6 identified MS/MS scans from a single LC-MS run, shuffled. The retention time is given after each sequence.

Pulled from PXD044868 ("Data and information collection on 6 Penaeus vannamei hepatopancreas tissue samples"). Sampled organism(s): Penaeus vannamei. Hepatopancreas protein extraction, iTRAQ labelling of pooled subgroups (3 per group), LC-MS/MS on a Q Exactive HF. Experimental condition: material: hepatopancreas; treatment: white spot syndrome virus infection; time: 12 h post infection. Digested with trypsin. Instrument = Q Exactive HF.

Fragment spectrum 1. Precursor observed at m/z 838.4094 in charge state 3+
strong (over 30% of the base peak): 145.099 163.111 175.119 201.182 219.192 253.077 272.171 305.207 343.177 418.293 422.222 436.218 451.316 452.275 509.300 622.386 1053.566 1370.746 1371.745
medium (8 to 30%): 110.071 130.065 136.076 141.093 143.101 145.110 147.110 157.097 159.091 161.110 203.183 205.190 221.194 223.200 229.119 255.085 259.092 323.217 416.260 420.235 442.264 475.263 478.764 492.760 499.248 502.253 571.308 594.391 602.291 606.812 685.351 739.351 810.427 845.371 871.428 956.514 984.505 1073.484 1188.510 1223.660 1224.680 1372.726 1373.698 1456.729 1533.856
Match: (itraq8)-HENWILDLDEVNESNEPR
How sure: 99%
Other possibilities: none close
What each peak is:
y1: 175.119
y2: 272.171
y5: 602.291
y7: 845.371
y9: 1073.484
y10: 1188.510
b1: 442.264
b2: 571.308
b3: 685.351
b3 2+: 343.177
b4: 871.428
b4 2+: 436.218
b5: 984.505
b5 2+: 492.760
b7 2+: 606.812
a5: 956.514
immonium H: 110.071
immonium W: 159.091
whole tag: 305.207
Eluted at 47.7 min

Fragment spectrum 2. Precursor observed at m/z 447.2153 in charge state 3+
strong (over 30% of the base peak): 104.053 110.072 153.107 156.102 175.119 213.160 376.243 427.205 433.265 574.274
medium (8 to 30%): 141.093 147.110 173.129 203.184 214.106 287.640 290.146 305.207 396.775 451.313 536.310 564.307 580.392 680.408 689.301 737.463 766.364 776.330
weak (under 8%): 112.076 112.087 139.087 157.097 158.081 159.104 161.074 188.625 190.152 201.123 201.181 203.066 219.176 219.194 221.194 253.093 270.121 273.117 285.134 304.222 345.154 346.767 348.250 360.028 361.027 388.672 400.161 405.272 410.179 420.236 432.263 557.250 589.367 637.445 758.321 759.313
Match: (itraq8)-AGMSDFHDR
How sure: 99%
Other possibilities: none close
What each peak is:
y1: 175.119
y2: 290.146
y3: 427.205
y3 2+: 214.106
y4: 574.274
y4 2+: 287.640
y5: 689.301
y5 2+: 345.154
y6: 776.330
y6 2+: 388.672
b3: 564.307
b5: 766.364
y2-NH3: 273.117
y3-NH3: 410.179
y4-NH3: 557.250
y6-H2O: 758.321
y6-NH3: 759.313
a2: 405.272
a3: 536.310
int SD: 203.066
int HD: 253.093
int FH: 285.134
int DFH: 400.161
immonium M: 104.053
immonium H: 110.072
immonium R-NH3: 112.087
Eluted at 22.5 min

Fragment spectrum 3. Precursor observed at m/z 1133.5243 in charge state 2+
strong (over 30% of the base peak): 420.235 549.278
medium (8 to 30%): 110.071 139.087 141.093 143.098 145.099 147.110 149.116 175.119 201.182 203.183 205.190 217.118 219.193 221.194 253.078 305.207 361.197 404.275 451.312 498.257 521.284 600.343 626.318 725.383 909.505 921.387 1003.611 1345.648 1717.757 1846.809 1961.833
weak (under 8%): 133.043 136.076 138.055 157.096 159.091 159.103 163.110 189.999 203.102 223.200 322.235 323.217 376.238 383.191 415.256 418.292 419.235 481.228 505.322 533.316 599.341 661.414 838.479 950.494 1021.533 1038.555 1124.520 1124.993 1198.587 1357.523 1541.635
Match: (itraq8)-DEPC(cam)DFC(cam)EAIVQHWR
How sure: 99%
Other possibilities: none close
What each peak is:
y1: 175.119
y2: 361.197
y3: 498.257
y4: 626.318
y5: 725.383
y6: 838.479
y7: 909.505
y8: 1038.555
y9: 1198.587
y10: 1345.648
y13: 1717.757
y14: 1846.809
b1: 420.235
b2: 549.278
b5: 921.387
b8: 1357.523
b10: 1541.635
y3-NH3: 481.228
y8-NH3: 1021.533
a2: 521.284
precursor-H2O 2+: 1124.520
precursor-NH3 2+: 1124.993
immonium H: 110.071
immonium C(cam): 133.043
immonium W: 159.091
Eluted at 47.9 min

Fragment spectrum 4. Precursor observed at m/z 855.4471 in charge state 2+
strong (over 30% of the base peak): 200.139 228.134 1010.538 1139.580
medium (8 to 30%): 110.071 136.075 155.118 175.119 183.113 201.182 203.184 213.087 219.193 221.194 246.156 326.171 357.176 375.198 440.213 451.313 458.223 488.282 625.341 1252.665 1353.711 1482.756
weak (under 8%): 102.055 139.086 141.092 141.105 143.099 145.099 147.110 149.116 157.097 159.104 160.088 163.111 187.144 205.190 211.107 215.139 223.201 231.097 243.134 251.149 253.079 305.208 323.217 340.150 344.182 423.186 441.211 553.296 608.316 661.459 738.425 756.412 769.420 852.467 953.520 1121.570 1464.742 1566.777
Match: NIETIEGTNIHLEAR
How sure: 99%
Other possibilities: none close
What each peak is:
y1: 175.119
y2: 246.156
y3: 375.198
y4: 488.282
y5: 625.341
y6: 738.425
y7: 852.467
y8: 953.520
y9: 1010.538
y10: 1139.580
y11: 1252.665
y12: 1353.711
y13: 1482.756
b2: 228.134
b3: 357.176
b4: 458.223
b13: 1464.742
y5-NH3: 608.316
y10-H2O: 1121.570
b2-NH3: 211.107
b3-NH3: 340.150
b4-H2O: 440.213
b5-H2O: 553.296
a2: 200.139
int TI-CO: 187.144
int ET-H2O: 213.087
int TI: 215.139
int ET: 231.097
int IE: 243.134
int IH: 251.149
int IET-H2O: 326.171
int IET: 344.182
immonium E: 102.055
immonium H: 110.071
Eluted at 35.5 min

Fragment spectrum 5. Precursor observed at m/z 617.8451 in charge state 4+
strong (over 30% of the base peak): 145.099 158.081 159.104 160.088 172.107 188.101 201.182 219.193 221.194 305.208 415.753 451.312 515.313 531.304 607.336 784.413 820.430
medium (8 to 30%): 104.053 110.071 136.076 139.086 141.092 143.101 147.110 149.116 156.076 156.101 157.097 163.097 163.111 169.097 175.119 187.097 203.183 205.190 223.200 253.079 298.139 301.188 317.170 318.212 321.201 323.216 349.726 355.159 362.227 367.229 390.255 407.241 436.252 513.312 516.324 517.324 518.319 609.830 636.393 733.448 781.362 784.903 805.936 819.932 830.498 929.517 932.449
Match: (itraq8)-METDK(itraq8)PAEGAPPAK(itraq8)N
How sure: 99%
Other possibilities: none close
What each peak is:
y3: 636.393
y4: 733.448
y4 2+: 367.229
y5: 830.498
y5 2+: 415.753
b1: 436.252
b4: 781.362
b5 2+: 607.336
b9 2+: 784.413
b10 2+: 819.932
y5-NH3 2+: 407.241
int PAE: 298.139
int PAEG: 355.159
immonium M: 104.053
whole tag: 305.208
b10 2+ 13C: 820.430
Eluted at 24.1 min

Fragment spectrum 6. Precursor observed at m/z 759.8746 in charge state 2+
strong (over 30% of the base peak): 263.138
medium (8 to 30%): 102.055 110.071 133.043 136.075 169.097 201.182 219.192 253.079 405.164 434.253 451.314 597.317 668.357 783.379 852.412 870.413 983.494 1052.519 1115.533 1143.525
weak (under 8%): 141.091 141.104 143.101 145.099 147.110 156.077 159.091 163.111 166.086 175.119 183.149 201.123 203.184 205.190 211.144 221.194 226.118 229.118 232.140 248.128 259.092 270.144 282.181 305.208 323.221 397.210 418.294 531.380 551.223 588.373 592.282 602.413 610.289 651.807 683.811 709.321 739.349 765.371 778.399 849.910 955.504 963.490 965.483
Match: (itraq8)-EYADSLC(cam)IPF
How sure: 99%
Other possibilities: none close
What each peak is:
y1: 166.086
y2: 263.138
b1: 434.253
b2: 597.317
b3: 668.357
b4: 783.379
b5: 870.413
b6: 983.494
b7: 1143.525
b4-H2O: 765.371
b6-H2O: 965.483
a6: 955.504
a7: 1115.533
int IP-CO: 183.149
int SL: 201.123
int IP: 211.144
immonium E: 102.055
immonium C(cam): 133.043
immonium Y: 136.075
Eluted at 54.9 min